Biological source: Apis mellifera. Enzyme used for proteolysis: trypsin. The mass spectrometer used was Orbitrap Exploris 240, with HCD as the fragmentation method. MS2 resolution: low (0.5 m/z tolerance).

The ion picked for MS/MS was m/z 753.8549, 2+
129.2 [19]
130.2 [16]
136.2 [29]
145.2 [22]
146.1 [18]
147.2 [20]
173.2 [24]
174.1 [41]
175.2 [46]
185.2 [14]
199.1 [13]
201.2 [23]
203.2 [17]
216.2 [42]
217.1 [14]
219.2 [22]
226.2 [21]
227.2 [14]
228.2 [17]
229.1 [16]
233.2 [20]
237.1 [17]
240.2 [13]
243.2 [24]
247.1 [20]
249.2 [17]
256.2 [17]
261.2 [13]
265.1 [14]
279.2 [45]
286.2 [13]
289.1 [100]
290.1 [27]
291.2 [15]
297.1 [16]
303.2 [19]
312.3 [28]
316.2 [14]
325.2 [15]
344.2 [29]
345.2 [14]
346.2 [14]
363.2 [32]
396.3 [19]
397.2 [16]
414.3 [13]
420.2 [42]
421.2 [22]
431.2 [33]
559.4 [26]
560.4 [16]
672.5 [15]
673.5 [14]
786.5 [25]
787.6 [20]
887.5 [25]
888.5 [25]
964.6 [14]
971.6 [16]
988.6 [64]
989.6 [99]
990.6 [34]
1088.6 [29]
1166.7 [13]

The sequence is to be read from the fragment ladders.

Precursor m/z 753.8549 at 2+ works out to 1505.695 Da neutral mass.

For the y series, read from the C-terminus and start from water plus a proton (19.018):
y1 175.2: +156.2 = R
y2 303.2: +128.0 = K/Q
y3 431.2: +128.0 = K/Q
y4 559.4: +128.2 = K/Q
y5 672.5: +113.1 = L/I
y6 786.5: +114.0 = N
y7 887.5: +101.0 = T
y8 988.6: +101.1 = T
Whole peptide (MH+) minus the last y ion: 518.1 = an open gap

b ladder from the N-terminus, baseline proton = 1.007:
b? 174.1: +173.1 = an open gap
b? 289.1: +115.0 = D
b? 420.2: +131.1 = M

The complement of y 988.6 lies 98.9 from b 420.2: V

Result: [173.1]DMVTTNL(K/Q)(K/Q)(K/Q)R, incomplete where a mass is shown. I and L are not distinguished.

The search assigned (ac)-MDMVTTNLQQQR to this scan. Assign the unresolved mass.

173.1: (ac)-M, 173.051 by calculation
Its calculated mass is 1505.697 Da, and the precursor gives 1505.695.

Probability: 99%
Assignments: b1 = 174.1; y1 = 175.2; a2 = 261.2; b2 = 289.1; y2 = 303.2; y3-NH3 = 414.3; b3 = 420.2; y3 = 431.2; y4 = 559.4; y5 = 672.5; y6 = 786.5; y7 = 887.5; y8 = 988.6